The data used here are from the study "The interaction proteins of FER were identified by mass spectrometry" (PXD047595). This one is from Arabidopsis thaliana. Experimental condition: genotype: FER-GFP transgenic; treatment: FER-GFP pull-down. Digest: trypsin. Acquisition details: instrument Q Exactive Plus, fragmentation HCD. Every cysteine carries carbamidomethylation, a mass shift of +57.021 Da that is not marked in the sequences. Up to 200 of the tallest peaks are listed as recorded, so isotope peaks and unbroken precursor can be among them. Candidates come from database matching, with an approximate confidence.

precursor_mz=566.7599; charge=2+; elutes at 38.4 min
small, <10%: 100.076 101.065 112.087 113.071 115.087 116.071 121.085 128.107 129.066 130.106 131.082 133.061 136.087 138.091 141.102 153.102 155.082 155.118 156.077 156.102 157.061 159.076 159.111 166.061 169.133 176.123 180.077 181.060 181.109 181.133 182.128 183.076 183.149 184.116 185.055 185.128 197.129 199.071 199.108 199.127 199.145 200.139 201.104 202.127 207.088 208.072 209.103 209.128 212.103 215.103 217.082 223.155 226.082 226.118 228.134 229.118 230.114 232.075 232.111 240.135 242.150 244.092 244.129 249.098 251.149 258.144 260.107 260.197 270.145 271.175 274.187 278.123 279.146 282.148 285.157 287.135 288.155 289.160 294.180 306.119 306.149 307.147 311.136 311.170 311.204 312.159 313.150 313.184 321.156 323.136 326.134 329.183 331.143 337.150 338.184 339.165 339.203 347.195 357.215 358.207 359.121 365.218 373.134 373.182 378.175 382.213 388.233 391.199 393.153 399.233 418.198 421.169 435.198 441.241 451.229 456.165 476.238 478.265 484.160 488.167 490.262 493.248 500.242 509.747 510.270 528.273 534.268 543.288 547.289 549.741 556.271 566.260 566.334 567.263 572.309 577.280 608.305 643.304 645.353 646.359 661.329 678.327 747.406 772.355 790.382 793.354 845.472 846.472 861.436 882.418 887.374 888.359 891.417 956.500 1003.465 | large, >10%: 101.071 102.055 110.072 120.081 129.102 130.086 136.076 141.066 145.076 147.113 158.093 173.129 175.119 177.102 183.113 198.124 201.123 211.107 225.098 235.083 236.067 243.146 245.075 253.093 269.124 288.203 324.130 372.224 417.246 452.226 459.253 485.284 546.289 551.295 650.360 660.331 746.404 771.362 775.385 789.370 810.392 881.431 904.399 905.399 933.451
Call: EVDENEELR
How sure: almost certain, 99%
Lower-ranked matches: none
Modified residues: none; Molecular formula: C45H73N13O21; Intensity explained: 22%; Bonds covered: 8 of 8; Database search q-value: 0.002; Neutral mass: 1131.505 Da; Stretches of unproven order: none
Peak labels: 175.119 y1, 288.203 y2, 417.246 y3, 546.289 y4, 660.331 y5, 789.370 y6, 904.399 y7, 1003.465 y8, 229.118 b2, 158.093 y1-NH3, 271.175 y2-NH3, 399.233 y3-H2O, 528.273 y4-H2O, 643.304 y5-NH3, 771.362 y6-H2O, 887.374 y7-NH3, 211.107 b2-H2O, 326.134 b3-H2O, 102.055 a1, 201.123 a2, 359.121 int DEN, 373.134 int ENE, 112.087 immonium R-NH3, 176.123 y1 isotope, 202.127 a2 isotope, 547.289 y4 isotope, 661.329 y5 isotope, 905.399 y7 isotope